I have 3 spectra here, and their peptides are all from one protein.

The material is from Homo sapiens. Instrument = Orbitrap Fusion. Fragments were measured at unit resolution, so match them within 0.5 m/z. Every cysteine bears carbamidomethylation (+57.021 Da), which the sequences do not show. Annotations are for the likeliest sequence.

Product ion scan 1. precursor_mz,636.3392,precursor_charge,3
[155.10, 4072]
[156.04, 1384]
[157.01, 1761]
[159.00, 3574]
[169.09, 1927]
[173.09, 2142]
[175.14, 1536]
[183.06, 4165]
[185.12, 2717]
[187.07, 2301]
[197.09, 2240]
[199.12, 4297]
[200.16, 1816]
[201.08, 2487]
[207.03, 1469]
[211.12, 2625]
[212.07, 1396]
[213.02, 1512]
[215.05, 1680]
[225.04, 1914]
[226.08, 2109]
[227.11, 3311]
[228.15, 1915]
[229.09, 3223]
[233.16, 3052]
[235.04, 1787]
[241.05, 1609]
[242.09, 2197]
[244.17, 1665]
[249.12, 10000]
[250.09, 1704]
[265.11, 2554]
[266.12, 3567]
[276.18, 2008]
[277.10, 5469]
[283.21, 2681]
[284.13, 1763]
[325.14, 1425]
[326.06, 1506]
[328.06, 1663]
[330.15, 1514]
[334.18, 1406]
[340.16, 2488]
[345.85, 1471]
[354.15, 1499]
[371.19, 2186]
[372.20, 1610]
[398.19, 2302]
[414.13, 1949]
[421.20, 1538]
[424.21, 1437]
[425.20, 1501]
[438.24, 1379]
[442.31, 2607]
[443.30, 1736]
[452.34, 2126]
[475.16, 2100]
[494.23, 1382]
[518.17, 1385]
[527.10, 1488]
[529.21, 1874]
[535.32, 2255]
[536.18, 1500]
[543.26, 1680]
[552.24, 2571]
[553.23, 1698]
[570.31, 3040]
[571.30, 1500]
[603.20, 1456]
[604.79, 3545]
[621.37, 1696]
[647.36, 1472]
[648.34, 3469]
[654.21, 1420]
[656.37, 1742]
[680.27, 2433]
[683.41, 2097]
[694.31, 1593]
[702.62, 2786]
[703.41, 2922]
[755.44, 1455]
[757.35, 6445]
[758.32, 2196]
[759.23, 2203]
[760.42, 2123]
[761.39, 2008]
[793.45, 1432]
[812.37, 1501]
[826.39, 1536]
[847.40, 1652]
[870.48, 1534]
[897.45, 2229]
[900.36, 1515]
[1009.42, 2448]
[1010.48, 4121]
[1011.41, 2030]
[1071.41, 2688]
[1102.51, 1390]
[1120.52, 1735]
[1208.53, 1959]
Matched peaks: y1 +K[+8.0142] at 155.10; y2 +Q at 283.21; y3 +D at 398.19; y4 +M at 529.21; y6 +PM at 757.35; y7 +I at 870.48; y9 +SN at 1071.41; y10 +H at 1208.53; y10++ at 604.79; y11++ +V at 654.21; b2 +YL at 277.10; b13++ at 755.44; y2-NH3 at 266.12; a2 at 249.12; y2-H2O or y4++ at 265.11; y6 iso1 at 758.32
Proposed peptide: YLILPVHSNIPMMDQK[+8.0142]
Certainty: secure
Not ruled out: none

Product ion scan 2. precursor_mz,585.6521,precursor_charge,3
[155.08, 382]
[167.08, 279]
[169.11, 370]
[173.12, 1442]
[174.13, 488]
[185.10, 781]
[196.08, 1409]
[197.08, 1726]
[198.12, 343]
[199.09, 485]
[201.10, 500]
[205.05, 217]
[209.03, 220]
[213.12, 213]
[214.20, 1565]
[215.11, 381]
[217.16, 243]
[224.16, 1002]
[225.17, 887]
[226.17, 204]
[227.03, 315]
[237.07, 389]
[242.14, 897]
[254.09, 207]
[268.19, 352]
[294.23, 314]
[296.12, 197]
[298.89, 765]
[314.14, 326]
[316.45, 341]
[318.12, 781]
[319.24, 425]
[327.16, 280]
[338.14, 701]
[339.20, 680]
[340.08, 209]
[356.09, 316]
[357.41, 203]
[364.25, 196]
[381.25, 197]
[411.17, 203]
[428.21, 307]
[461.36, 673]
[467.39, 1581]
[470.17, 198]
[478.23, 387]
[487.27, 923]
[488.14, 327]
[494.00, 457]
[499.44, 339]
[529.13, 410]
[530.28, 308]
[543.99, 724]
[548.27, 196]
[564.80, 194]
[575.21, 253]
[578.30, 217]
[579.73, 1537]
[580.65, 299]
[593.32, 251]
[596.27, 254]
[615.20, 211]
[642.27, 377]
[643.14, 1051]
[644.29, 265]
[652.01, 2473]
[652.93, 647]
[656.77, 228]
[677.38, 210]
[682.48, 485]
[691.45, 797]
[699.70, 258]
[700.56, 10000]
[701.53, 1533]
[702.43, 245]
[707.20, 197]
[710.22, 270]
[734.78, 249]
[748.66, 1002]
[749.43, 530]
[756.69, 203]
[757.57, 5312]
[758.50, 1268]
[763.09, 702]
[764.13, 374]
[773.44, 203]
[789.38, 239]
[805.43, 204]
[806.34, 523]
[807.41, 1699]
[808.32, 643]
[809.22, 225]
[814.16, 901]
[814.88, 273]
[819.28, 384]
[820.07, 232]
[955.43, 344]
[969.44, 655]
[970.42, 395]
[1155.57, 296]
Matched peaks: y1 +R[+10.0083] at 185.10; y6 at 596.27; y8 +GG at 710.22; y9 +P at 807.41; y10++ +R[+10.0083] at 487.27; y13++ +ESI at 652.01; y14++ +P at 700.56; y14+++ at 467.39; y15++ +N at 757.57; y16++ +L at 814.16; b2 +QL at 242.14; y15-H2O++ at 748.66; b2-H2O at 224.16; a2 at 214.20; y13-H2O++ or y13-NH3++ at 643.14; precursor-H2O+++ at 579.73; y9 iso1 at 808.32
Proposed peptide: QLNPESIR[+10.0083]PGGPGGLSR[+10.0083]
Certainty: secure
Not ruled out: none

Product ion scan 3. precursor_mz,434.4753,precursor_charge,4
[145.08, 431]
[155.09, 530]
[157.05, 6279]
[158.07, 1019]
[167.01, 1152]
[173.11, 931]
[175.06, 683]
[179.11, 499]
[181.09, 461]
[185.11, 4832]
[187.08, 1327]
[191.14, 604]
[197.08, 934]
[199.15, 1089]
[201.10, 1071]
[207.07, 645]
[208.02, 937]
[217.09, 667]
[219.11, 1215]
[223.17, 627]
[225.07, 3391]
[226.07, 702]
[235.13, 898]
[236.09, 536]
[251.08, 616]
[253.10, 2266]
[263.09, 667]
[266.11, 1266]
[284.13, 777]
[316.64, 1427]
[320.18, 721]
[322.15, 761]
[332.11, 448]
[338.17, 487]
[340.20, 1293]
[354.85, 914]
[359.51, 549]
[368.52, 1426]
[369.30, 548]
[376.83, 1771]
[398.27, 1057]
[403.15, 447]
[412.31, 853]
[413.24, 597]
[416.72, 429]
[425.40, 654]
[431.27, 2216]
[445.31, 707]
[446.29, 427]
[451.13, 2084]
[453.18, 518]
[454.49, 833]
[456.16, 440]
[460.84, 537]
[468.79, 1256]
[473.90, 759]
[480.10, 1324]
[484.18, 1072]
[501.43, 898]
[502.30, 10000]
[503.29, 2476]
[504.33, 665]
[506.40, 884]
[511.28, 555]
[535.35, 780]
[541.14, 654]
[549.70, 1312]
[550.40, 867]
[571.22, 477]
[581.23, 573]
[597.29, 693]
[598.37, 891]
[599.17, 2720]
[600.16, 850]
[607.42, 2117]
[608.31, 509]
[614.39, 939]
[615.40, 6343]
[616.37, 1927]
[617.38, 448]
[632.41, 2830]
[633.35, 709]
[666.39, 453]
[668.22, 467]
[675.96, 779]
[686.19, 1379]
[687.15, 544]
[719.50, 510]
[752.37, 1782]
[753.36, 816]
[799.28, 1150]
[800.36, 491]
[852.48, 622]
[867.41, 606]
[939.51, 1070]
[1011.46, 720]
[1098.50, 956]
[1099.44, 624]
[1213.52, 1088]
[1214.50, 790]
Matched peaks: y2 +VR[+10.0083] at 284.13; y3 +F at 431.27; y4 +A at 502.30; y5 +L at 615.40; y6 +H at 752.37; y6++ at 376.83; y7 +D at 867.41; y9 +GS at 1011.46; y9++ at 506.40; y10 +S at 1098.50; y11 +D at 1213.52; y11++ at 607.42; y12++ +H at 675.96; y12+++ at 451.13; y13++ +S at 719.50; y13+++ at 480.10; y2-H2O at 266.11; y8-H2O++ at 468.79; a2 at 157.05; b2-H2O or y1-H2O at 167.01; y1 or b2 at 185.11; y5-NH3 or y11-H2O++ at 598.37; y4 iso1 at 503.29; y5 iso1 at 616.37; y6 iso1 at 753.36; y10 iso1 at 1099.44; y11 iso1 at 1214.50
Proposed peptide: ALLSHDSGSDHLAFVR[+10.0083]
Certainty: secure
Not ruled out: none

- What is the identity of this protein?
  ATP-dependent RNA helicase DHX30 (DHX30, Q7L2E3).

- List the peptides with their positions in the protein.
  QLNPESIRPGGPGGLSR (167-183), YLILPVHSNIPMMDQK (699-714), ALLSHDSGSDHLAFVR (926-941).

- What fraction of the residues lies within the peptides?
  Of the 1194 residues in the protein, the peptides cover 49, or 4%.